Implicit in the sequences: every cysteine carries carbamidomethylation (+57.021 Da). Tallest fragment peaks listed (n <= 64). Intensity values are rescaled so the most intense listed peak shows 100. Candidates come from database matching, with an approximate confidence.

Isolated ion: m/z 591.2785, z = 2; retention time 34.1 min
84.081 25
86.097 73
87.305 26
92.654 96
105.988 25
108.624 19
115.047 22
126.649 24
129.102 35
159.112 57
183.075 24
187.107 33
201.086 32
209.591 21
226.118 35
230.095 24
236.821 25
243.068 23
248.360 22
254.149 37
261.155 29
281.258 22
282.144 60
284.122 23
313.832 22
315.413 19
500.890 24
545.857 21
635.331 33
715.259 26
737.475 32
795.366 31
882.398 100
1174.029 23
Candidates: {"(ac)-ASVSCSSSLNK": "99%"}
PTMs: acetylation on the N-terminus
Formula: C46H80N14O20S
Calculated mass: 1180.5394 Da
Intensity explained: 39%
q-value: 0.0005
From protein: Glutamine synthetase (LOC115592361, A0A671YVC0)
Neutral mass: 1180.542 Da
Residues the ladder does not order: A1-S2, S6-L9, N10-K11
Peak assignments:
84.081	imm. K-NH3
86.097	imm. L/I
129.102	y1-H2O+
183.075	b2-H2O+
201.086	b2+
261.155	y2+
282.144	b3-H2O+
635.331	y6+
795.366	y7+
882.398	y8+

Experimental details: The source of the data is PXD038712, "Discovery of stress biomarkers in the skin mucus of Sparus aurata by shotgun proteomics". Material from Sparus aurata was analysed. The sample: material: skin mucus; treatment: hypoxia. The enzyme used for digestion was trypsin. Analysis was carried out on Q Exactive.